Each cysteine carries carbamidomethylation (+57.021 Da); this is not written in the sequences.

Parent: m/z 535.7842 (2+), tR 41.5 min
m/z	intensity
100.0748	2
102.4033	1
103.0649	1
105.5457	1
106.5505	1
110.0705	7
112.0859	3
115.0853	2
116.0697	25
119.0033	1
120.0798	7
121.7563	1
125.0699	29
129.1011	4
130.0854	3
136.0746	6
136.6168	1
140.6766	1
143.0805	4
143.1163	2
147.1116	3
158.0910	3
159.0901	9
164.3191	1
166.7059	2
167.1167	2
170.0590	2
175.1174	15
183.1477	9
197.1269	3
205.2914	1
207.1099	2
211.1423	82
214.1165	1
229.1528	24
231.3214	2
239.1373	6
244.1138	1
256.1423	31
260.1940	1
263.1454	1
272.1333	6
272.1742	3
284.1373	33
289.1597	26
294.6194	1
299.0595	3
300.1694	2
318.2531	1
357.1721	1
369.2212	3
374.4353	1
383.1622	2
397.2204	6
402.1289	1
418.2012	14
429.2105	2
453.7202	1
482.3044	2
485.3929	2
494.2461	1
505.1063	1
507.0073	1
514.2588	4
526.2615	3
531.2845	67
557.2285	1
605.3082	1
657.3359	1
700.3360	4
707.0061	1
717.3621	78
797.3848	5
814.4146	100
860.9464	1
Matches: {"[Acetyl]-TIPWLENR": 0.99}
Mods: acetylation on the N-terminus
Theoretical neutral mass: 1069.5556 Da
Neutral mass: 1069.554 Da
Residues whose order the peaks leave open: T1-I2
Annotated peaks: 112.0859 [Imm-R-NH3], 116.0697 [a1], 158.0910 [y1-NH3], 159.0901 [Imm-W], 175.1174 [y1], 183.1477 [internal IP-CO], 211.1423 [internal IP], 229.1528 [a2], 239.1373 [b2-H2O], 256.1423 [internal PW-CO], 272.1333 [y2-NH3], 272.1742 [internal WL-CO], 284.1373 [internal PW], 289.1597 [y2], 300.1694 [internal WL], 357.1721 [internal LEN], 397.2204 [internal IPW], 418.2012 [y3], 429.2105 [internal WLE], 514.2588 [y4-NH3], 526.2615 [internal PWLE], 531.2845 [y4], 700.3360 [y5-NH3], 717.3621 [y5], 797.3848 [y6-NH3], 814.4146 [y6]

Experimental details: Organism: Homo sapiens. Recorded for this sample: clinical group: histologically normal; time: adult; material: platelets; extract: basic reversed-phase peptide fractionation; method: basic reversed-phase fractionation, LTQ Orbitrap Velos; fraction: 18. For digestion, trypsin was used. Fragmentation mode: HCD.